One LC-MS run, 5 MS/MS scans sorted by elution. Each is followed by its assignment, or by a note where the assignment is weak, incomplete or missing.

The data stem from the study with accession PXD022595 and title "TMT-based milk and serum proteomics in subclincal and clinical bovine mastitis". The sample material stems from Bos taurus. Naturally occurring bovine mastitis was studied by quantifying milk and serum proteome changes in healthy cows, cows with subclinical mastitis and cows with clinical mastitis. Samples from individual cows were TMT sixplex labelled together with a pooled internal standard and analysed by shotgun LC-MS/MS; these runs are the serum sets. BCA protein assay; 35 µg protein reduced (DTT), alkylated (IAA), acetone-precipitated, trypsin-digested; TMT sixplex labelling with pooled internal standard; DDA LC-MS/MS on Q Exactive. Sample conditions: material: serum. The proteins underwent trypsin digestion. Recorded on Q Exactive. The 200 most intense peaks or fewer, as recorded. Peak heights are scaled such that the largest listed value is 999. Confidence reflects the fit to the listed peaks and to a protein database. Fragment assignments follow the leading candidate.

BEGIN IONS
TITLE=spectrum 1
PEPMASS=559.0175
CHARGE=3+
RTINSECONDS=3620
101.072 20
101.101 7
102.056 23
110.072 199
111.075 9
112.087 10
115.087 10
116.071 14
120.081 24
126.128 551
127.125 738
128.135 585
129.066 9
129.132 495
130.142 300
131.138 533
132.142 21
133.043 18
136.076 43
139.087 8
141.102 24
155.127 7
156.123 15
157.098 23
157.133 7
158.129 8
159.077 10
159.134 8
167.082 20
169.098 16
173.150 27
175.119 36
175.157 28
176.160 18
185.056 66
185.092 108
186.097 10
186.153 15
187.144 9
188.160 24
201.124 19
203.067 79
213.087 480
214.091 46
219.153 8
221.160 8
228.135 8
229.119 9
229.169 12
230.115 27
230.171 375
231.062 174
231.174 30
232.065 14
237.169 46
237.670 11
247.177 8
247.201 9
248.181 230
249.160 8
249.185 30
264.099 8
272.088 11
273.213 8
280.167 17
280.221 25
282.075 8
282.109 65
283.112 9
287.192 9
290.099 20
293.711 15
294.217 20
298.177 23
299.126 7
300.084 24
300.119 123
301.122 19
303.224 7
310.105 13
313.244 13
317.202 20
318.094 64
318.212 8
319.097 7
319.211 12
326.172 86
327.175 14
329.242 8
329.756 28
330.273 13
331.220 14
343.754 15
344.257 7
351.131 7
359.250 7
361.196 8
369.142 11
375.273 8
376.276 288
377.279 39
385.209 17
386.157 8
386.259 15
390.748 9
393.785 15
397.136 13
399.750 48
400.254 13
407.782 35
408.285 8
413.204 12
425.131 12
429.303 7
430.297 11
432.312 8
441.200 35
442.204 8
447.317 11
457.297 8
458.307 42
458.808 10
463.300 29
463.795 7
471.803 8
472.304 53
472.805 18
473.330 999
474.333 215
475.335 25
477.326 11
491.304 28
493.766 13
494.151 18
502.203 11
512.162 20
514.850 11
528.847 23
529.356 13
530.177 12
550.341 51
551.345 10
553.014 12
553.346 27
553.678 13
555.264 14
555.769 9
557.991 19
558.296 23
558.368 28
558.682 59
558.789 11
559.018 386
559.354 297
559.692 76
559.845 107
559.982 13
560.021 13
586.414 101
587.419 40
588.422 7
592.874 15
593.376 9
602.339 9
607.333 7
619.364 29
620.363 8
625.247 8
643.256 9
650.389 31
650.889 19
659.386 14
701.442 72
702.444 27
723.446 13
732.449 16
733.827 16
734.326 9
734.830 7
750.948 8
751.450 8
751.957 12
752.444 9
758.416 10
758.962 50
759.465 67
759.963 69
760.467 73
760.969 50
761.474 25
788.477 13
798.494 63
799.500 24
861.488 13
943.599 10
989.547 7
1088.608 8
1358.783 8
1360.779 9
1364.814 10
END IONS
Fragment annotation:
y1 +K[+229.1629]: 376.276
y2 +D: 491.304
y3 +Q: 619.364
y4 +L: 732.449
y5 +E: 861.488
y6 +Q: 989.547
y7 +V: 1088.608
b1++ +[+229.1629]-K[+229.1629]: 294.217
b2++ +V: 343.754
b3++ +Q: 407.782
b4 +E: 943.599
b4++: 472.304
b5++ +L: 528.847
b6++ +Q: 592.874
b7++ +D: 650.389
y1-NH3: 359.250
y3-NH3: 602.339
b4-H2O++: 463.300
b4-NH3++: 463.795
parent-H2O+++: 553.014
parent-NH3+++: 553.346
parent+++: 559.018
imm. Q: 101.072
imm. E: 102.056
tag ion: 230.171
reporter: 126.128
reporter: 127.125
reporter: 128.135
reporter: 129.132
reporter: 130.142
reporter: 131.138
reporter isotope: 132.142
tag ion isotope: 231.174
b2++ isotope: 344.257
y1 isotope: 377.279
b3++ isotope: 408.285
b4++ isotope: 472.805
parent-NH3+++ isotope: 553.678
parent+++ isotope: 559.354
parent+++ 2nd isotope: 559.692
b6++ isotope: 593.376
y3 isotope: 620.363
b7++ isotope: 650.889
Proposed peptides:
  [+229.1629]-K[+229.1629]VQELQDK[+229.1629] [good]

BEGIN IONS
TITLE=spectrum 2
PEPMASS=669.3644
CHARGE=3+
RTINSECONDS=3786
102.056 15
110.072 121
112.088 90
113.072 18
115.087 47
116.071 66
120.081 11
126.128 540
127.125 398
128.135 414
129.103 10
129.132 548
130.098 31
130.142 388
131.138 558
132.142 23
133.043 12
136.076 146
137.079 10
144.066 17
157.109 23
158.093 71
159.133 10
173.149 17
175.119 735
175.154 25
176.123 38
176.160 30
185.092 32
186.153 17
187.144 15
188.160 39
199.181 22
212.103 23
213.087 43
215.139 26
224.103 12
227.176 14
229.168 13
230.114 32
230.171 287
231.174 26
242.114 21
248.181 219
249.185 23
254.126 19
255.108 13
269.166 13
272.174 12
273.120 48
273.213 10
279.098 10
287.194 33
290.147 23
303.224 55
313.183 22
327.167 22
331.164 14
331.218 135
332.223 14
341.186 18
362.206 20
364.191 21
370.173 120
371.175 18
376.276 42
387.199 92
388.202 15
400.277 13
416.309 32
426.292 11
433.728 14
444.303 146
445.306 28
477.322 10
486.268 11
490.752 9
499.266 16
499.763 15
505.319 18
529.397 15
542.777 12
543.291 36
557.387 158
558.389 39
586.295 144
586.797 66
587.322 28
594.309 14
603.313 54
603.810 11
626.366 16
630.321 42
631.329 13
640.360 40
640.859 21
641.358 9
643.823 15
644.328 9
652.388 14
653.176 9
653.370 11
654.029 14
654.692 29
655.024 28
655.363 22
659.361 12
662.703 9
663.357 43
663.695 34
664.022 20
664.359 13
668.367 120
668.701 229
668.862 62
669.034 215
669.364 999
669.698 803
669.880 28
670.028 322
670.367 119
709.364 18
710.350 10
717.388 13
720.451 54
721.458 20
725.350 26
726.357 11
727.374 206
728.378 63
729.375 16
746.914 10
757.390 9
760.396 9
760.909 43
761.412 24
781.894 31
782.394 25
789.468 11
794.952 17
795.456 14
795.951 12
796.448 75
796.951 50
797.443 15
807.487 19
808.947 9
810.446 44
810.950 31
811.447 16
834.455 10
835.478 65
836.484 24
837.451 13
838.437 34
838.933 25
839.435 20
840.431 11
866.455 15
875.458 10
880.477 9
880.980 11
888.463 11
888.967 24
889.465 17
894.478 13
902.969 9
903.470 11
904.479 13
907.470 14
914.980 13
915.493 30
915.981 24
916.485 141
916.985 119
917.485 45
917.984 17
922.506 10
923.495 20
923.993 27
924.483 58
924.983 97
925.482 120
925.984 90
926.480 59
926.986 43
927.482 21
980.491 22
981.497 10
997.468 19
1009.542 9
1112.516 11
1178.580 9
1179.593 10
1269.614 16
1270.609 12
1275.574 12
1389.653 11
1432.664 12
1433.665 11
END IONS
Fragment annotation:
y1 +R: 175.119
y2 +D: 290.147
y3 +P: 387.199
y4 +V: 486.268
y5 +G: 543.291
y6 +S: 630.321
y7 +P: 727.374
y7++: 364.191
y9++ +NR: 499.266
y12++ +STT: 643.823
y13++ +Y: 725.350
y14++ +I: 781.894
y15++ +I: 838.437
b1 +[+229.1629]-T: 331.218
b2 +I: 444.303
b3 +I: 557.387
b4 +Y: 720.451
b5 +S: 807.487
b9++: 640.360
b12++ +PSG: 760.909
b13++ +V: 810.446
b15++ +PD: 916.485
y1-H2O: 157.109
y1-NH3: 158.093
y2-NH3: 273.120
y3-NH3: 370.173
y7-H2O: 709.364
y7-NH3: 710.350
y8-NH3: 866.455
y8-NH3++: 433.728
y9-NH3: 980.491
y9-NH3++: 490.752
y12-NH3: 1269.614
y13-NH3: 1432.664
b2-H2O: 426.292
b5-H2O: 789.468
b15-H2O++: 907.470
a1: 303.224
a2: 416.309
a3: 529.397
parent-H2O+++: 663.357
parent+++: 669.364
int(PS): 185.092
int(II-CO): 199.181
int(PD): 213.087
int(PSG-H2O): 224.103
int(II): 227.176
int(PSG): 242.114
imm. R-NH3: 112.088
imm. Y: 136.076
tag ion: 230.171
reporter: 126.128
reporter: 127.125
reporter: 128.135
reporter: 129.132
reporter: 130.142
reporter: 131.138
reporter isotope: 132.142
imm. Y isotope: 137.079
y1 isotope: 176.123
tag ion isotope: 231.174
b1 isotope: 332.223
y3-NH3 isotope: 371.175
y3 isotope: 388.202
b2 isotope: 445.306
y9++ isotope: 499.763
b3 isotope: 558.389
y6 isotope: 631.329
b9++ isotope: 640.859
b9++ 2nd isotope: 641.358
y12++ isotope: 644.328
parent-H2O+++ isotope: 663.695
parent+++ isotope: 669.698
parent+++ 2nd isotope: 670.028
parent+++ 3rd isotope: 670.367
b4 isotope: 721.458
y7 isotope: 728.378
y7 2nd isotope: 729.375
b12++ isotope: 761.412
y14++ isotope: 782.394
b13++ isotope: 810.950
b13++ 2nd isotope: 811.447
y15++ isotope: 838.933
y15++ 2nd isotope: 839.435
b15++ isotope: 916.985
b15++ 2nd isotope: 917.485
b15++ 3rd isotope: 917.984
y9-NH3 isotope: 981.497
y12-NH3 isotope: 1270.609
y13-NH3 isotope: 1433.665
Proposed peptides:
  [+229.1629]-TIIYSTTNRPSGVPDR [fair]

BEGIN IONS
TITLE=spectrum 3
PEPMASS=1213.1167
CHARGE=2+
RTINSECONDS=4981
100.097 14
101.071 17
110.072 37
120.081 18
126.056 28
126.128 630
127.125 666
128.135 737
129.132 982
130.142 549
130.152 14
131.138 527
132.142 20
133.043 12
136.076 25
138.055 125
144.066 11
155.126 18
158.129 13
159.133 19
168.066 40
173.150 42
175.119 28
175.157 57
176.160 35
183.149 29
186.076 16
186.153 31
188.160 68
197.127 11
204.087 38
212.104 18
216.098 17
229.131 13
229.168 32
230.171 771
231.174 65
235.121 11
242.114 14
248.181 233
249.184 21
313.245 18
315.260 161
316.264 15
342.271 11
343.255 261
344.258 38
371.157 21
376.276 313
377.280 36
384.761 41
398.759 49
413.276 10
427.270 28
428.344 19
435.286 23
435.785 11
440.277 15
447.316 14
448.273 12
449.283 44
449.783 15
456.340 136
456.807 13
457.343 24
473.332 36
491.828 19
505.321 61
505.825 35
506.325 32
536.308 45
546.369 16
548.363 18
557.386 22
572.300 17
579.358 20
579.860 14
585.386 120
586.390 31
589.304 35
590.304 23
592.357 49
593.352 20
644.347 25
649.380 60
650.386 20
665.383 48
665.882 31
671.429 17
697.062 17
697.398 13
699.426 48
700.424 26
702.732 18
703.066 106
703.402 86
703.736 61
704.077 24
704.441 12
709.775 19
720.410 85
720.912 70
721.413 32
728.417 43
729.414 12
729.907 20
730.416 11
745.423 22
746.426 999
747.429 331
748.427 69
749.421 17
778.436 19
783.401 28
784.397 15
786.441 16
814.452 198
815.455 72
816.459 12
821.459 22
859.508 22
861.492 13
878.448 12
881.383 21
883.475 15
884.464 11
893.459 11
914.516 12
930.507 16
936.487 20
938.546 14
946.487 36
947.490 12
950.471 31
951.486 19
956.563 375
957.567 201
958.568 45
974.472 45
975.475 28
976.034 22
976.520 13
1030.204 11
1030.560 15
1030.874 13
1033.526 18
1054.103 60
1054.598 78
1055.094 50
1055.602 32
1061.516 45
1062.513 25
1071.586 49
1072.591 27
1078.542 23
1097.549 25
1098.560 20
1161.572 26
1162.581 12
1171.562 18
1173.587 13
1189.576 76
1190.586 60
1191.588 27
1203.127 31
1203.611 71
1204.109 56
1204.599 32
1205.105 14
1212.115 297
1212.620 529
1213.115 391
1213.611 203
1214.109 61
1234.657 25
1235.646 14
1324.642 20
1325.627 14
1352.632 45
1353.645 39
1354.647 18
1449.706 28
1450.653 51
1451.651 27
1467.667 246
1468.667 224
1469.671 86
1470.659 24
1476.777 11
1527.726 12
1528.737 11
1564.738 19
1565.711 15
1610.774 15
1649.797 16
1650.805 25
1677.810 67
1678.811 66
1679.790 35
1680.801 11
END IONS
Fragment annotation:
y1 +K[+229.1629]: 376.276
y2 +E: 505.321
y3 +S: 592.357
y4 +G: 649.380
y5 +P: 746.426
y6 +I: 859.508
y7 +P: 956.563
y8 +D: 1071.586
y9 +Y: 1234.657
b1 +[+229.1629]-I: 343.255
b2 +L: 456.340
b3 +E: 585.386
b4 +N: 699.426
b5 +D: 814.452
b7 +C[+57.0215]S: 1061.516
b8 +Q: 1189.576
b9 +Y: 1352.632
b10 +D: 1467.667
b12 +PI: 1677.810
y5-H2O: 728.417
y7-H2O: 938.546
b8-H2O: 1171.562
b10-NH3: 1450.653
a1: 315.260
a2: 428.344
a3: 557.386
a4: 671.429
a7: 1033.526
a9: 1324.642
parent-NH3++: 1203.611
parent++: 1212.115
int(SQ): 216.098
int(PGS): 242.114
int(PGSE): 371.157
imm. Q: 101.071
imm. C(cam): 133.043
imm. Y: 136.076
tag ion: 230.171
reporter: 126.128
reporter: 127.125
reporter: 128.135
reporter: 129.132
reporter: 130.142
reporter: 131.138
reporter isotope: 132.142
tag ion isotope: 231.174
a1 isotope: 316.264
b1 isotope: 344.258
y1 isotope: 377.280
b2 isotope: 457.343
y2 isotope: 506.325
b3 isotope: 586.390
y4 isotope: 650.386
b4 isotope: 700.424
y5-H2O isotope: 729.414
y5-H2O 2nd isotope: 730.416
y5 isotope: 747.429
y5 2nd isotope: 748.427
b5 isotope: 815.455
b5 2nd isotope: 816.459
y7 isotope: 957.567
y7 2nd isotope: 958.568
b7 isotope: 1062.513
y8 isotope: 1072.591
b8 isotope: 1190.586
b8 2nd isotope: 1191.588
parent-NH3++ isotope: 1204.109
parent++ isotope: 1212.620
parent++ 2nd isotope: 1213.115
parent++ 3rd isotope: 1213.611
b9 isotope: 1353.645
b9 2nd isotope: 1354.647
b10-NH3 isotope: 1451.651
b10 isotope: 1468.667
b10 2nd isotope: 1469.671
b12 isotope: 1678.811
Proposed peptides:
  [+229.1629]-ILENDC[+57.0215]SQYDPIPGSEK[+229.1629] via the M+2 peak [firm]

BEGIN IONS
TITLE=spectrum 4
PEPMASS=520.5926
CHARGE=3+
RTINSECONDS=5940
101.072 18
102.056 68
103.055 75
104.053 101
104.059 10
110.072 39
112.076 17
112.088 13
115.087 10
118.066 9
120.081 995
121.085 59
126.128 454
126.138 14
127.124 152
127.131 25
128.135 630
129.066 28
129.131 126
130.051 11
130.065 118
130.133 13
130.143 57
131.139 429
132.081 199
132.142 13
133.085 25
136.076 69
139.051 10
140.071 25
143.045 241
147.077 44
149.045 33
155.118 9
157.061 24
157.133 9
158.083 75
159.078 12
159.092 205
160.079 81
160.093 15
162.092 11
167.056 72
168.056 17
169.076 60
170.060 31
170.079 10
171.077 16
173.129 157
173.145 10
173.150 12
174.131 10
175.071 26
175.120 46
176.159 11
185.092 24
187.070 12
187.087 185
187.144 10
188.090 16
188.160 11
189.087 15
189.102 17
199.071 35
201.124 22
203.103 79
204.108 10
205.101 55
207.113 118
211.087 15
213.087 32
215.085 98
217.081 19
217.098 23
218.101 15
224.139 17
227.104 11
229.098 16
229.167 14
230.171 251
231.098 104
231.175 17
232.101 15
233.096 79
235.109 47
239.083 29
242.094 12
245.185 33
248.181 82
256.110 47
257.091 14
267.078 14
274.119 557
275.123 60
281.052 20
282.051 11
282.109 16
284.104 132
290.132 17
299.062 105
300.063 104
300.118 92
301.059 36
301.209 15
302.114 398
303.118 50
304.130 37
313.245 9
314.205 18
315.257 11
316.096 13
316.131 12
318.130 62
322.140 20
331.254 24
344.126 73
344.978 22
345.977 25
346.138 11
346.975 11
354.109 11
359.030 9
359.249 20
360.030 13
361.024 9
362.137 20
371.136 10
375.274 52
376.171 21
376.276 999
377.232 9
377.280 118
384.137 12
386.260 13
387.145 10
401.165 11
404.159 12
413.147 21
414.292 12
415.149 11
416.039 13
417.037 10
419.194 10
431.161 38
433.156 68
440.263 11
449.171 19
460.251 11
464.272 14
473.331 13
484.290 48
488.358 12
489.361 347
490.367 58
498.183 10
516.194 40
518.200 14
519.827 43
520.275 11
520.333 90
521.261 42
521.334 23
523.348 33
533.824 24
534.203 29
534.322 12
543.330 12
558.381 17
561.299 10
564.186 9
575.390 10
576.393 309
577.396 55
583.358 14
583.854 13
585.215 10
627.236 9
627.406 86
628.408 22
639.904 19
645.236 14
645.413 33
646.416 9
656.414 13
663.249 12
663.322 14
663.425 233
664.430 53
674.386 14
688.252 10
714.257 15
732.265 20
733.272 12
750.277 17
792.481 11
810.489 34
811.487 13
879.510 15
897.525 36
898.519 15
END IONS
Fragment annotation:
y1 +K[+229.1629]: 376.276
y2 +L: 489.361
y2++: 245.185
y3 +S: 576.393
y4 +S: 663.425
y5 +F: 810.489
y6 +S: 897.525
b2 +DW: 302.114
b3 +M: 433.156
b4 +T: 534.203
b5 +E: 663.249
b6 +S: 750.277
y1-NH3: 359.249
y3-H2O: 558.381
y4-H2O: 645.413
y5-H2O: 792.481
y6-H2O: 879.510
y6-H2O++: 440.263
b2-H2O: 284.104
b3-H2O: 415.149
b4-H2O: 516.194
b5-H2O: 645.236
b6-H2O: 732.265
a2: 274.119
int(SS-CO): 147.077
int(SS-H2O): 157.061
int(SL-CO): 173.129
int(SS): 175.071
int(ES-CO): 189.087
int(ES-H2O): 199.071
int(SL): 201.124
int(TE-CO): 203.103
int(MT-CO): 205.101
int(SF-CO): 207.113
int(TE-H2O): 213.087
int(MT-H2O): 215.085
int(ES): 217.081
int(SF-H2O): 217.098
int(TE): 231.098
int(MT): 233.096
int(SF): 235.109
int(WM-CO): 290.132
int(SFS-H2O): 304.130
int(WM): 318.130
int(SFS): 322.140
int(MTE-H2O): 344.126
int(MTE): 362.137
int(MTES): 449.171
imm. E: 102.056
imm. M: 104.053
imm. F: 120.081
imm. W: 159.092
tag ion: 230.171
reporter: 126.128
reporter: 127.124
reporter: 127.131
reporter: 128.135
reporter: 129.131
reporter: 130.133
reporter: 130.143
reporter: 131.139
imm. F isotope: 121.085
reporter isotope: 132.142
imm. W isotope: 160.093
int(SL-CO) isotope: 174.131
int(TE-CO) isotope: 204.108
tag ion isotope: 231.175
int(TE) isotope: 232.101
a2 isotope: 275.123
b2 isotope: 303.118
y1 isotope: 377.280
y2 isotope: 490.367
y3 isotope: 577.396
y4-H2O isotope: 646.416
y4 isotope: 664.430
b6-H2O isotope: 733.272
y5 isotope: 811.487
Proposed peptides:
  DWMTESFSSLK[+229.1629] [firm]

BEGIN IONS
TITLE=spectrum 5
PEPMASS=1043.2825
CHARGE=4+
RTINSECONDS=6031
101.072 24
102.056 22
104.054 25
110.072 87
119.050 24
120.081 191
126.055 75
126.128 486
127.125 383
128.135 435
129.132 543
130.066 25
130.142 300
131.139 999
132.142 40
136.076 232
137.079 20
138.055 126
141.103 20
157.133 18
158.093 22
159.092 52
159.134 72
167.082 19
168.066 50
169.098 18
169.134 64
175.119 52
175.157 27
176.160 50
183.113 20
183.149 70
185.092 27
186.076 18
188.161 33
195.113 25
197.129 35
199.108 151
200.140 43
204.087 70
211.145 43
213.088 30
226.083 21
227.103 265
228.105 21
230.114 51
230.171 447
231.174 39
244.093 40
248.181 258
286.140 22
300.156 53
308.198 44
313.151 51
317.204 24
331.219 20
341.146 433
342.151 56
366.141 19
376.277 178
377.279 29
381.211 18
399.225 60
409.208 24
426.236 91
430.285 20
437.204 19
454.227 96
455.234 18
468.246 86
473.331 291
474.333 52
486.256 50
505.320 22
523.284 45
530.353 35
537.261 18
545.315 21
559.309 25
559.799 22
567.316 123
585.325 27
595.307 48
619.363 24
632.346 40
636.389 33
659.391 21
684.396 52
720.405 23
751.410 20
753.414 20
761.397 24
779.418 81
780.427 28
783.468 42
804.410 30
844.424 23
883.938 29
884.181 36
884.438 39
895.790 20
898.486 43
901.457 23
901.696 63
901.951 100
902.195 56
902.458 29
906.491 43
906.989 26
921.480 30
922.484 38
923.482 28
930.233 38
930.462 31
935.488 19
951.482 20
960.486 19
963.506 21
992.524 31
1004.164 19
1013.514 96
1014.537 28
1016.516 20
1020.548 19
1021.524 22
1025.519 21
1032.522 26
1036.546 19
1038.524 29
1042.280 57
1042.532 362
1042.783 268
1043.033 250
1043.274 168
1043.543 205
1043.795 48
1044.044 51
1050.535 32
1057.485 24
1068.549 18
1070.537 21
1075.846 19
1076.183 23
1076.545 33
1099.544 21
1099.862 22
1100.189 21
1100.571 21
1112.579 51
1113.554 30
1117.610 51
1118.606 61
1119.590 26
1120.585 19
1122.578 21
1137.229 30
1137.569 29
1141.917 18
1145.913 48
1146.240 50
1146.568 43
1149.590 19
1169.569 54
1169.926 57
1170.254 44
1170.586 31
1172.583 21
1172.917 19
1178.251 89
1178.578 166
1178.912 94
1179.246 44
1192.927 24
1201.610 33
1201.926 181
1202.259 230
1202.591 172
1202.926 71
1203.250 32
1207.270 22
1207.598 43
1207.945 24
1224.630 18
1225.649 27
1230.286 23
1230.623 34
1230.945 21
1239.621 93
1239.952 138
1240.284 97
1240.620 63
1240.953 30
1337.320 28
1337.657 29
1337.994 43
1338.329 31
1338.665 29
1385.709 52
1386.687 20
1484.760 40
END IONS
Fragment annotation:
y1 +K[+229.1629]: 376.277
y2 +P: 473.331
y3 +G: 530.353
y4 +E: 659.391
y16++: 1113.554
y26++++: 902.458
b1 +[+229.1629]-T: 331.219
b2 +V: 430.285
b5 +MEN: 804.410
b6 +F: 951.482
b16++: 1122.578
b24+++: 1137.229
y8-H2O++: 559.799
a6: 923.482
parent++++: 1042.532
imm. E: 102.056
imm. M: 104.054
imm. F: 120.081
tag ion: 230.171
reporter: 126.128
reporter: 127.125
reporter: 128.135
reporter: 129.132
reporter: 130.142
reporter: 131.139
reporter isotope: 132.142
tag ion isotope: 231.174
y1 isotope: 377.279
y2 isotope: 474.333
parent++++ isotope: 1042.783
parent++++ 2nd isotope: 1043.033
b24+++ isotope: 1137.569
Proposed peptides:
  [+229.1629]-TVMENFVAFVGK[+229.1629]C[+57.0215]C[+57.0215]AADDK[+229.1629]EAC[+57.0215]FAVEGPK[+229.1629] via the M+3 peak [speculative]